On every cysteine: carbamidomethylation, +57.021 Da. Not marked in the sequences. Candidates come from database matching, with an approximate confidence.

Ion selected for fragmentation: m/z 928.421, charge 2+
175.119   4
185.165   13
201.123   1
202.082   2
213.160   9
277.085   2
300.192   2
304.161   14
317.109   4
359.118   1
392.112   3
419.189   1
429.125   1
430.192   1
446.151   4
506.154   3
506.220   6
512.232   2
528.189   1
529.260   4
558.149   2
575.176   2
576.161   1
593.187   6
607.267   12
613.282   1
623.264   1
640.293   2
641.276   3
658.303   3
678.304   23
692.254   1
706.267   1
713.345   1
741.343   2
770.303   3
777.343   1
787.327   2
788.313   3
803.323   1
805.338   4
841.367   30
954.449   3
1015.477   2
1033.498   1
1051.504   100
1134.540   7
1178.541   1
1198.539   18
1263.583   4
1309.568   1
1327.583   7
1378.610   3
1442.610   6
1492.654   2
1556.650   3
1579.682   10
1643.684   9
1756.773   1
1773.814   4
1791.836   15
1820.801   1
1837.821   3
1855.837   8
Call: VLSNDEM[+15.9949]PIYATSDER
P(correct): 99%
Modified residues: oxidation on M7 | Monoisotopic mass: 1854.8306 Da | Matched intensity: 88% | Cleavages seen: 15 of 15 | Precursor neutral mass: 1854.827 Da | Residues whose order the peaks leave open: none
Fragment assignments:
175.119,y(1)
185.165,a(2)
201.123,internal LS
202.082,internal SN
213.160,b(2)
277.085,internal EM[+15.9949]
300.192,b(3)
304.161,y(2)
317.109,internal SND
359.118,internal NDE
392.112,internal DEM[+15.9949]
419.189,y(3)
430.192,internal LSND
446.151,internal SNDE
506.154,internal NDEM[+15.9949]
506.220,y(4)
512.232,b(5)-NH3
529.260,b(5)
607.267,y(5)
640.293,b(6)-H2O
641.276,b(6)-NH3
658.303,b(6)
678.304,y(6)
741.343,b(7)-CH4SO
777.343,a(7)
787.327,b(7)-H2O
788.313,b(7)-NH3
805.338,b(7)
841.367,y(7)
954.449,y(8)
1015.477,b(9)
1033.498,y(9)-H2O
1051.504,y(9)
1134.540,y(10)-CH4SO
1178.541,b(10)
1198.539,y(10)
1263.583,y(11)-CH4SO
1309.568,y(11)-H2O
1327.583,y(11)
1378.610,y(12)-CH4SO
1442.610,y(12)
1492.654,y(13)-CH4SO
1556.650,y(13)
1579.682,y(14)-CH4SO
1643.684,y(14)
1756.773,y(15)
1855.837,precursor

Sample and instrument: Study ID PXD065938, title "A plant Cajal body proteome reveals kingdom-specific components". The analysed material came from Nicotiana benthamiana. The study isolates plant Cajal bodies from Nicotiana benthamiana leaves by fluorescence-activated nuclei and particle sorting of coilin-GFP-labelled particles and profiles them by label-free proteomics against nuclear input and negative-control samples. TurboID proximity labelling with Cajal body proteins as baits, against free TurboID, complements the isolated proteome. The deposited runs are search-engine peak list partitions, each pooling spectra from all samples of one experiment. Sample details: material: leaf nuclear fractions and isolated Cajal bodies; extract: fluorescence-activated sorted nuclei and particles, crosslink reversed; method: label-free, Orbitrap Exploris 480, top20 HCD; pooled peak list. The proteins had been digested by trypsin. Where isotope peaks gave a fragment's charge, it was converted to its singly charged m/z.